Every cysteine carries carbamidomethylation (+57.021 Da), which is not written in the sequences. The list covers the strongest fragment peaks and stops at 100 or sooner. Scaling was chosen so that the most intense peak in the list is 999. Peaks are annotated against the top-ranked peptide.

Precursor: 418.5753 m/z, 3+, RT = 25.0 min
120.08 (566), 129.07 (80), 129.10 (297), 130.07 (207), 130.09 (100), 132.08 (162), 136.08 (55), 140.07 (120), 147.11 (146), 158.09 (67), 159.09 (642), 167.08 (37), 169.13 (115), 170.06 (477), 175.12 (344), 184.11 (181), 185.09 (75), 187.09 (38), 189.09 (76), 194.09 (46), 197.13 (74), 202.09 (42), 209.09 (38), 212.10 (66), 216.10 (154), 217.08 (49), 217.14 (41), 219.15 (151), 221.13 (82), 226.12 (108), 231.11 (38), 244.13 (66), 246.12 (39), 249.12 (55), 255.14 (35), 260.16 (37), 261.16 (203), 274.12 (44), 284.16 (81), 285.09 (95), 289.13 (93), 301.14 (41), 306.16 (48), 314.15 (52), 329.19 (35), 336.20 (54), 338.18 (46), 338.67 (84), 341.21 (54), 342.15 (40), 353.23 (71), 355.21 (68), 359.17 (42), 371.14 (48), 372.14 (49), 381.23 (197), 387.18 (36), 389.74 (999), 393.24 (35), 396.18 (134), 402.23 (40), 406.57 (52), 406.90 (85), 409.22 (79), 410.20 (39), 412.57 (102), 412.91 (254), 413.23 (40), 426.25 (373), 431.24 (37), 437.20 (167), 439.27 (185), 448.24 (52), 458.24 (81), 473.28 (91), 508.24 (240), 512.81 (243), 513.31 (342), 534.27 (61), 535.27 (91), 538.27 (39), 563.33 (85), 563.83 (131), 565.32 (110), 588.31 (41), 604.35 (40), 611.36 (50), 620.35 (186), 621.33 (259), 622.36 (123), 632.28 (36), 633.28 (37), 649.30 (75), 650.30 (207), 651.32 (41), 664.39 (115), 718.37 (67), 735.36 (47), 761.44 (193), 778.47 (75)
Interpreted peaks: 175.12 [y1 +R], 426.25 [y4 +PGP], 341.21 [y6^2 +VR], 778.47 [y7 +P], 389.74 [y7^2], 439.27 [y8^2 +V], 512.81 [y9^2 +F], 563.33 [y10^2 +T], 158.09 [y1-NH3], 255.14 [y2-NH3], 409.22 [y4-NH3], 565.32 [y5-NH3], 664.39 [y6-NH3], 761.44 [y7-NH3], 381.23 [y7-NH3^2], 212.10 [b2-H2O], 359.17 [b3-H2O], 458.24 [b4-H2O], 412.57 [precursor-H2O^3], 353.23 [int PVR], 120.08 [immonium F]
Peptide: QTFVPVRPGPR
Estimated confidence: 0.99
Competing matches: none close
Chemical formula: C57H92N18O14 | Calculated mass: 1252.7040 Da | Mass error: +0.0 ppm | Backbone bonds with an ion: 7 of 10 | Species: Mus musculus | Order not shown by the fragments: V6-R7, P8-P10

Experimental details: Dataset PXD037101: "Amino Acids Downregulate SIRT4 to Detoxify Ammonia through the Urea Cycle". The sample analysed here came from Mus musculus. Sample details: material: liver; extract: carbamyl-lysine peptide immunoenrichment. enzyme=trypsin. MS/MS on Orbitrap Fusion Lumos, fragmentation by HCD.